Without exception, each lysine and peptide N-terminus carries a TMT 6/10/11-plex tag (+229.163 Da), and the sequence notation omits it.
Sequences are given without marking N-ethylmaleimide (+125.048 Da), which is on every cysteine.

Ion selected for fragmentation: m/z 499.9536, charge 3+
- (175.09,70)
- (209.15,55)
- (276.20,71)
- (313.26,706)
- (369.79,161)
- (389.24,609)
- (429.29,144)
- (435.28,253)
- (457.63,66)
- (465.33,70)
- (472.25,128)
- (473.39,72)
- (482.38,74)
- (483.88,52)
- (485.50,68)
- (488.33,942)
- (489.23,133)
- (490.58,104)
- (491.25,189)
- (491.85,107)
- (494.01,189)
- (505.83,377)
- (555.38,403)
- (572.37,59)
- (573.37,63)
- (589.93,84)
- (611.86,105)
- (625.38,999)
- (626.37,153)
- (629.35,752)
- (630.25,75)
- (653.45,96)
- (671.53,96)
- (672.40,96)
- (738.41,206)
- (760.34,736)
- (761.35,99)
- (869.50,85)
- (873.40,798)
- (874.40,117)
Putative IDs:
1. AQAEMLHVLTR [firm, 99%]
Theoretical neutral mass: 1496.8336 Da; Precursor error: +3.6 ppm; Matched intensity: 90%; Bonds covered: 8 of 10; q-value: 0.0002; Taxon: Mus musculus; Precursor neutral mass: 1496.839 Da; Residues the ladder does not order: A1-Q2, A3-E4
Annotation: 175.09 [y1 +R] | 276.20 [y2 +T] | 389.24 [y3 +L] | 488.33 [y4 +V] | 625.38 [y5 +H] | 313.26 [y5++] | 209.15 [y5+++] | 738.41 [y6 +L] | 369.79 [y6++] | 869.50 [y7 +M] | 435.28 [y7++] | 429.29 [b2 +AQ] | 629.35 [b4 +AE] | 760.34 [b5 +M] | 873.40 [b6 +L] | 505.83 [b7++ +H] | 555.38 [b8++ +V] | 611.86 [b9++ +L] | 482.38 [b3-H2O] | 653.45 [b10-H2O++] | 472.25 [a3] | 491.25 [y8-NH3++ or y8-H2O++] | 494.01 [precursor-H2O+++] | 489.23 [y4 13C] | 626.37 [y5 13C] | 630.25 [b4 13C] | 761.35 [b5 13C] | 874.40 [b6 13C]

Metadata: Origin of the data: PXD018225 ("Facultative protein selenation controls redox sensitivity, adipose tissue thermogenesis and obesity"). Sample origin: Mus musculus. Proteolytic enzyme: trypsin. Fragmentation: CID; instrument: LTQ Orbitrap Velos. Low-resolution MS/MS; allow 0.5 m/z on fragment masses.